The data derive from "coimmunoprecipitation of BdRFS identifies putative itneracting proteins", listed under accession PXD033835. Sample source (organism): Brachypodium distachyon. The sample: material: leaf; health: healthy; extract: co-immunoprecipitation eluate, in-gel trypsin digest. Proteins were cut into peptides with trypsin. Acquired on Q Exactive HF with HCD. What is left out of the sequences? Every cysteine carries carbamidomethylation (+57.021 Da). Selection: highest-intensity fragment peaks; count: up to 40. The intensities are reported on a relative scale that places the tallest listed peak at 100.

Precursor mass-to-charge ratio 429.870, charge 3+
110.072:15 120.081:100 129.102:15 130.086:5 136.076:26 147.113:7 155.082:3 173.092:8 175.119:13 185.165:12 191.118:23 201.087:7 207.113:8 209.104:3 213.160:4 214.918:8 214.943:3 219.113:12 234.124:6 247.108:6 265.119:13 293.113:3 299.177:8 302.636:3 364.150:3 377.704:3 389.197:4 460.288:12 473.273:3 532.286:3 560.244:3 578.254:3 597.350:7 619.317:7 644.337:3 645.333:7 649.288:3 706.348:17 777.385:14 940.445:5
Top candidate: FAEYASSGRGDK
Posterior probability: 99%
Molecular formula: C55H82N16O20; Share of listed intensity explained: 66%; Bonds covered: 7 of 11; Order taken from the database: F1-A2, G8-D11
What each peak is:
ion	m/z
y1	147.11
y5	532.29
y6	619.32
y7	706.35
y8	777.39
y8(2+)	389.20
y9	940.45
b2	219.11
y1-H2O	129.10
y1-NH3	130.09
a2	191.12
internal AE-CO	173.09
internal AE	201.09
internal EY-CO	265.12
internal EY	293.11
internal AEY	364.15
immonium F	120.08
immonium Y	136.08